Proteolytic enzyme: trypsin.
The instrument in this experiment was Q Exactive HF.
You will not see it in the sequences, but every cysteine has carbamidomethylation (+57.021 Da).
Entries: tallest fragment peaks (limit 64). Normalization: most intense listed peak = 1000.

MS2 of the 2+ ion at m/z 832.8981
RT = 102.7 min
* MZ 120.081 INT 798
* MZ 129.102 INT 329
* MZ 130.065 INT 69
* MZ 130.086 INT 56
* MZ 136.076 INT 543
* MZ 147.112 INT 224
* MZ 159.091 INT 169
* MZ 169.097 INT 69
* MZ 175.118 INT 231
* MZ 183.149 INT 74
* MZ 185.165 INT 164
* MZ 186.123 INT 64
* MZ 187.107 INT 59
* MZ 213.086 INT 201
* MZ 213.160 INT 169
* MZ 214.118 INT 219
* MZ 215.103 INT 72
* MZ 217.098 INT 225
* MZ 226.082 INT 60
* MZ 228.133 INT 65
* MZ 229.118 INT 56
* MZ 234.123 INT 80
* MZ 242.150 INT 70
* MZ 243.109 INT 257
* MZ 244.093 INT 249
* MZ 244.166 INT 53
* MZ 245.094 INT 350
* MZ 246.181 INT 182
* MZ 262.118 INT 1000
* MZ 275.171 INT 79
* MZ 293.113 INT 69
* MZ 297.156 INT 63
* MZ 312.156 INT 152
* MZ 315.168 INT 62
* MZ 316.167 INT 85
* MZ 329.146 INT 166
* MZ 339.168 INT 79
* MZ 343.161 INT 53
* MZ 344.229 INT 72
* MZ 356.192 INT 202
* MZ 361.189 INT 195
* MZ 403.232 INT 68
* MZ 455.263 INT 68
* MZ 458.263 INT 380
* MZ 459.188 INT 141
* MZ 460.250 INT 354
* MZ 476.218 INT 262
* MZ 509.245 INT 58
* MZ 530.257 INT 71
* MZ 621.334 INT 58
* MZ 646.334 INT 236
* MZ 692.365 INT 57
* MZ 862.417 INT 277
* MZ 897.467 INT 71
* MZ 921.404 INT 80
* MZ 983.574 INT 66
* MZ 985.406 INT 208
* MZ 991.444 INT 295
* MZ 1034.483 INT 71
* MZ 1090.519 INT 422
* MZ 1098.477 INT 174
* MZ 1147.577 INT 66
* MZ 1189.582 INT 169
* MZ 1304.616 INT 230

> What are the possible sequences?
  FNVDVVESEWGQGAK, 0.99

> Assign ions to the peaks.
[(120.08, "imm. F"), (129.10, "y1-H2O+"), (130.09, "y1-NH3+"), (147.11, "y1+"), (159.09, "imm. W"), (186.12, "int. NV-CO"), (187.11, "int. VD-CO"), (214.12, "int. NV"), (215.10, "int. VD"), (229.12, "int. VE"), (234.12, "a2+"), (243.11, "int. GQG"), (245.09, "b2-NH3+"), (262.12, "b2+"), (275.17, "y3+"), (329.15, "int. NVD"), (361.19, "b3+"), (403.23, "y4+"), (459.19, "b4-NH3+"), (460.25, "y5+"), (476.22, "b4+"), (646.33, "y6+"), (862.42, "y8+"), (991.44, "y9+"), (1090.52, "y10+"), (1189.58, "y11+"), (1304.62, "y12+")]

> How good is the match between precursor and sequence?
The calculated m/z comes out at 832.8994, for an error of -1.5 ppm.